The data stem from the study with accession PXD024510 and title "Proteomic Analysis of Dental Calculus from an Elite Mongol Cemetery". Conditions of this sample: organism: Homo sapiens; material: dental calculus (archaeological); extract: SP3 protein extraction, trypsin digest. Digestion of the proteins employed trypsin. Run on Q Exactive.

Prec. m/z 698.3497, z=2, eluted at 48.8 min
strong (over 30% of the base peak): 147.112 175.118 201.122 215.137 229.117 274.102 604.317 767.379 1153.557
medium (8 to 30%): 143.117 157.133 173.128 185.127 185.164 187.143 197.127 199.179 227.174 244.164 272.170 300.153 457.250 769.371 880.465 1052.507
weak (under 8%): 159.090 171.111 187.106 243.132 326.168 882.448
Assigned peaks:
y1+	175.118
y2+	272.170
y4+	457.250
y5+	604.317
y6+	767.379
y7+	880.465
y9+	1052.507
y10+	1153.557
b2+	243.132
b3-H2O+	326.168
a2+	215.137
DI-CO internal	201.122
DI internal	229.117
TGD internal	274.102
Proposed sequence: ELTGDIYFGQPR
Reliability: 99%
Mods: none | Monoisotopic mass: 1394.6830 Da | Precursor error: +1.3 ppm | Matched intensity: 66% | Cleavages seen: 8 of 11